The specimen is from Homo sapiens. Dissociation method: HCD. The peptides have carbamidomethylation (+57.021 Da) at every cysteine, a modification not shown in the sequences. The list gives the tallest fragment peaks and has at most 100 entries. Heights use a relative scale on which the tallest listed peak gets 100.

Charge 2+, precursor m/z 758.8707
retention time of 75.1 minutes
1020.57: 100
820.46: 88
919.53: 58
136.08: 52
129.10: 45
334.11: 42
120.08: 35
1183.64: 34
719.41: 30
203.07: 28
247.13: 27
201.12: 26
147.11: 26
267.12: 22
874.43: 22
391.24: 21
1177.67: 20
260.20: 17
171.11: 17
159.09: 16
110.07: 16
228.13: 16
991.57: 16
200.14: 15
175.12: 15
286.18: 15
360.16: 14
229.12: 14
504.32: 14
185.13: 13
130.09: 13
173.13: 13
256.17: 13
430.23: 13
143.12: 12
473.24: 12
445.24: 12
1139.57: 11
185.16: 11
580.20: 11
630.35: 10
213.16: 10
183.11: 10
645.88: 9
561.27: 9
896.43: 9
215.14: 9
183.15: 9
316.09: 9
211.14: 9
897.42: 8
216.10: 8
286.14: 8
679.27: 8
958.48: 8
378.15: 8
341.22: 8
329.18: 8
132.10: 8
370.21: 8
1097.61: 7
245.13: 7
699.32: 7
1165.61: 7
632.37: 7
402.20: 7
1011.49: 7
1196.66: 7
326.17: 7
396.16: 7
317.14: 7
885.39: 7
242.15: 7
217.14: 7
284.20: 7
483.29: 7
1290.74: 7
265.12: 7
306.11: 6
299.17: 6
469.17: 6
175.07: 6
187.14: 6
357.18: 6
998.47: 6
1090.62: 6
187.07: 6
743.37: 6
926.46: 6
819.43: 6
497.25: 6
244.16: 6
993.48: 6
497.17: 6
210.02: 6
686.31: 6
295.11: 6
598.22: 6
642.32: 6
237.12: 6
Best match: SDMYTVTSQLMLK
How sure: 99%
Other contenders: -
Formula: C65H109N15O22S2; Precursor mass error: -2.9 ppm; Matched intensity: 56%; Backbone bonds with an ion: 11 of 12; Protein match: Cell adhesion molecule 1 (CADM1, Q9BY67); Protein positions: 196-208; Protein's organism: Homo sapiens; Measured neutral mass: 1515.727 Da; Order taken from the database: S1-D2
Matched peaks: {"y1-H2O": 129.10, "y1-NH3": 130.09, "imm Y": 136.08, "y1": 147.11, "internal-TV-CO": 173.13, "a2": 175.07, "internal-TV-H2O": 183.11, "internal-TV": 201.12, "b2": 203.07, "internal-SQ": 216.10, "internal-LM-CO": 217.14, "internal-YT-CO": 237.12, "internal-QL": 242.15, "internal-LM": 245.13, "y2": 260.20, "internal-YT": 265.12, "internal-MY-CO": 267.12, "internal-MY": 295.11, "a3": 306.11, "b3-H2O": 316.09, "internal-TSQ": 317.14, "internal-SQL": 329.18, "b3": 334.11, "internal-MYT-H2O": 378.15, "y3": 391.24, "internal-MYT": 396.16, "internal-TSQL": 430.23, "a4": 469.17, "b4": 497.17, "y4": 504.32, "b5-H2O": 580.20, "b5": 598.22, "y5": 632.37, "b6-H2O": 679.27, "y6": 719.41, "y7": 820.46, "y8": 919.53, "y9": 1020.57, "y10": 1183.64}